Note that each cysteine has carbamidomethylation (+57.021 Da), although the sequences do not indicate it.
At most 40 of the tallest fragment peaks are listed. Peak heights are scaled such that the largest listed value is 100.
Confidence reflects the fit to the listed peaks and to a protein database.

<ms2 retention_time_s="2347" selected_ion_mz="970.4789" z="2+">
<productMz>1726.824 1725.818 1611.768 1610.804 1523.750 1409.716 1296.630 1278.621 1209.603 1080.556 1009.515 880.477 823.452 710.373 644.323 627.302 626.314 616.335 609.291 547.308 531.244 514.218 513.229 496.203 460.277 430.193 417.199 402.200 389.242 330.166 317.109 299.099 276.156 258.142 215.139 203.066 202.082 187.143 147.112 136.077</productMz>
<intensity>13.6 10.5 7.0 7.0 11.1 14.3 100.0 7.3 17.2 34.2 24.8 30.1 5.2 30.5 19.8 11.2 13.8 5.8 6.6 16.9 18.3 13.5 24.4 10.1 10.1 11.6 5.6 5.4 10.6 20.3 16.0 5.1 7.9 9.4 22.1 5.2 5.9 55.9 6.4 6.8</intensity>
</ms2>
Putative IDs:
1. TIDSNISEAEGIYSALEK | 0.99
Molecular formula: C83H134N20O33; Theoretical neutral mass: 1938.9422 Da; Precursor mass error: +0.5 ppm; Bonds covered: 16 of 17; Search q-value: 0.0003; Protein match: (wild Malaysian banana) hypothetical protein (GSMUA_78010.1, A0A804I604); Measured neutral mass: 1938.943 Da; Residues whose order the peaks leave open: T1-I2
Interpreted peaks: [(136.077, "immonium Y"), (147.112, "y1"), (187.143, "a2"), (202.082, "internal SN"), (203.066, "internal DS"), (215.139, "b2"), (258.142, "y2-18"), (276.156, "y2"), (299.099, "internal DSN-18"), (317.109, "internal DSN"), (330.166, "b3"), (389.242, "y3"), (402.200, "internal SNIS"), (417.199, "b4"), (430.193, "internal IDSN"), (460.277, "y4"), (513.229, "b5-18"), (514.218, "b5-17"), (531.244, "b5"), (547.308, "y5"), (626.314, "b6-18"), (627.302, "b6-17"), (644.323, "b6"), (710.373, "y6"), (823.452, "y7"), (880.477, "y8"), (1009.515, "y9"), (1080.556, "y10"), (1209.603, "y11"), (1278.621, "y12-18"), (1296.630, "y12"), (1409.716, "y13"), (1523.750, "y14"), (1610.804, "y15"), (1725.818, "y16"), (1726.824, "y16 iso1")]

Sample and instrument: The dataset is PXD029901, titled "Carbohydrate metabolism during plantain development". The sample is from Musa AAB Group. Lyophilized fruit pulp; phenol extraction with ammonium acetate precipitation; 20 µg protein trypsin digested, C18 spin column cleanup; Ultimate 3000 UPLC with Q Exactive Orbitrap; label-free quantification in Progenesis with Mascot search. Recorded for this sample: material: fruit pulp; extract: phenol extraction, ammonium acetate precipitation, tryptic digest. Cleavage enzyme: trypsin. Spectrometer: Q Exactive.